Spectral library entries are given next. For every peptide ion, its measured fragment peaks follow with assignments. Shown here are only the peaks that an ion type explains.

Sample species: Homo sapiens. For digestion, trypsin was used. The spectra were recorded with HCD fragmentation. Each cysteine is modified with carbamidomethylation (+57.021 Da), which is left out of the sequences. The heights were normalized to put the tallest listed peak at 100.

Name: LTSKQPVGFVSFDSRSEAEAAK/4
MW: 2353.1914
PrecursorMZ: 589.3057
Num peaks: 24
120.081 35 immonium F
129.102 43 y1-18
130.086 13 y1-17
147.113 33 y1
177.101 7 int GF-28
187.110 5 int VS
187.145 16 a2
197.130 7 b2-18
205.098 11 int GF
215.140 15 b2
216.135 16 int SK
218.151 30 y2
289.187 13 y3
344.194 16 int SKQ
474.743 32 y9^2
540.316 10 b5-18
558.326 47 b5
605.789 14 y11^2
649.304 96 y12^2
698.843 47 y13^2
800.888 100 y15^2
811.476 10 b8
850.422 13 y16^2
898.943 79 y17^2
ID confidence: almost certain

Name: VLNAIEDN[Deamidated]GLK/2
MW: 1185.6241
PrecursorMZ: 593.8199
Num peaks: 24
102.055 10 immonium E
129.103 36 y1-18
130.086 19 y1-17
147.113 32 y1
158.092 17 int NA-28
185.165 100 a2
186.087 15 int NA
213.160 40 b2
228.134 16 int LN
260.199 6 y2
299.172 20 int LNA
310.176 7 b3-17
317.219 32 y3
327.203 23 b3
398.240 17 b4
432.246 27 y4
547.274 23 y5
658.303 12 y6-18
676.314 54 y6
789.403 41 y7
860.436 31 y8
957.455 16 y9-17
974.480 68 y9
1087.573 6 y10
ID confidence: almost certain

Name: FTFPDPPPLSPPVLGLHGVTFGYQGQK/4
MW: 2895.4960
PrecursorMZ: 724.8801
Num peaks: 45
120.081 100 immonium F
129.102 36 y1-18
130.086 17 y1-17
136.075 46 immonium Y
147.112 29 y1
157.097 32 int GV
169.133 17 int PV-28
171.113 15 int LG
185.091 24 int SP
197.128 25 int PV
213.087 21 int PD
221.128 27 a2
231.113 40 b2-18
249.123 23 b2
294.181 15 int PPV
298.175 20 int PLS
332.193 21 y3
360.155 15 int FPD
378.179 28 b3-18
405.251 20 int PPPL
492.281 24 int PPPLS
577.371 21 int PPVLGL
599.990 36 y17^3
608.269 28 b5
611.299 20 y11^2
680.334 30 y6
687.313 19 b6-18
705.321 49 b6
731.402 20 y21^3
752.895 24 y14^2
802.366 24 b7
827.402 28 y7
841.950 17 y16-18^2
850.958 70 y16^2
899.484 92 y17^2
928.451 63 y8
934.483 14 y18-17^2
942.996 34 y18^2
1012.523 19 b9
1027.526 18 y9
1048.063 18 y20^2
1084.542 65 y10
1099.556 22 b10
1221.597 36 y11
1391.709 18 y13
ID confidence: almost certain

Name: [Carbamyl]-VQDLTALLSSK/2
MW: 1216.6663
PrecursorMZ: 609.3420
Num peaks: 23
143.081 27 b1
147.113 15 y1
173.092 10 int TA
215.139 8 int LT
234.145 21 y2
244.093 51 int QD
271.140 14 b2
286.176 13 int LTA
321.177 61 y3
357.176 10 int QDL
369.141 12 b3-17
386.167 43 b3
434.262 45 y4
529.297 45 y10-18^2
547.343 30 y5
618.382 50 y6
653.324 14 b6-18
719.429 97 y7
832.514 51 y8
929.530 11 y9-18
947.541 100 y9
1058.582 30 y10-17
1075.596 36 y10
ID confidence: almost certain

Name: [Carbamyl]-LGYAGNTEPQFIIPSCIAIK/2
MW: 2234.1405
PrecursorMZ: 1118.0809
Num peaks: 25
214.118 3 b2
216.097 2 int NT
226.118 10 int PQ
331.233 5 y3
345.122 2 int PSC
349.187 8 a3
373.190 9 int PQF
377.181 17 b3
430.211 3 b4-18
448.217 10 b4
458.209 5 int IPSC
486.272 12 int PQFI
529.243 12 int PSCIA
599.353 13 int PQFII
642.324 12 int PSCIAI
702.322 7 b7-18
703.312 6 b7-17
720.332 5 b7
788.435 100 y7
831.359 2 b8-18
901.518 25 y8
1014.606 11 y9
1161.677 9 y10
1386.781 63 y12
1515.819 7 y13
ID confidence: almost certain